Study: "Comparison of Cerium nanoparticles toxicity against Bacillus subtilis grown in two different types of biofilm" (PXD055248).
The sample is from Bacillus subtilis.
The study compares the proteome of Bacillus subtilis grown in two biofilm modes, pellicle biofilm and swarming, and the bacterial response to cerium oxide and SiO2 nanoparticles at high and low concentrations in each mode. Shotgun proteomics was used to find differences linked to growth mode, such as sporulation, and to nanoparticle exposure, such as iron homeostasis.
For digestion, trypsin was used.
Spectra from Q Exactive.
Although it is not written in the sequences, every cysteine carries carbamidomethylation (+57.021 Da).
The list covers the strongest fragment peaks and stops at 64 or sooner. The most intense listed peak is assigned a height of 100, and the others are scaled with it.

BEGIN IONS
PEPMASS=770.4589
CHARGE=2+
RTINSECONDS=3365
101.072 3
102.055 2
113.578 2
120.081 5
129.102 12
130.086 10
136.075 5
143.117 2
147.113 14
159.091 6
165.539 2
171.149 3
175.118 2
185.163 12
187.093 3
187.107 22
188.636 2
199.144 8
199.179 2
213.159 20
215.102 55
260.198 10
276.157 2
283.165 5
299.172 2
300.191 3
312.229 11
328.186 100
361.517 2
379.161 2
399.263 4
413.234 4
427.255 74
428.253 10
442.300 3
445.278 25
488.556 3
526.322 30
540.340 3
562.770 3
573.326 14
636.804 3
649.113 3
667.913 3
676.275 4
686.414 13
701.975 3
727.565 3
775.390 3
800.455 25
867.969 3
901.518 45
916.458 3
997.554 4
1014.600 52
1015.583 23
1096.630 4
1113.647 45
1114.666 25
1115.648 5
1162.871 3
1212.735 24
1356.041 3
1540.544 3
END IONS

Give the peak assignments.
147.113 y(1), 260.198 y(2), 445.278 y(4), 573.326 y(5), 686.414 y(6), 800.455 y(7), 901.518 y(8), 1014.600 y(9), 1113.647 y(10), 1212.735 y(11), 215.102 b(2), 328.186 b(3), 427.255 b(4), 526.322 b(5), 129.102 y(1)-H2O, 130.086 y(1)-NH3, 428.253 y(4)-NH3, 997.554 y(9)-NH3, 1096.630 y(10)-NH3, 187.107 a(2), 300.191 a(3), 399.263 a(4), 171.149 int(VV-CO), 185.163 int(VI-CO), 199.144 int(VV), 213.159 int(VI), 299.172 int(LQG), 312.229 int(VIV), 101.072 Q immonium

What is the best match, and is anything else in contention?
1) DVIVVLTNLQGQIK, very strong, 99%

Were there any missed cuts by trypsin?
The peptide contains none.

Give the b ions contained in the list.
b2, b3, b4 and b5.

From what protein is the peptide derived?
Cytidine deaminase (cdd, P19079), residues 100 to 113 (not unique: other genes encoding it, 1).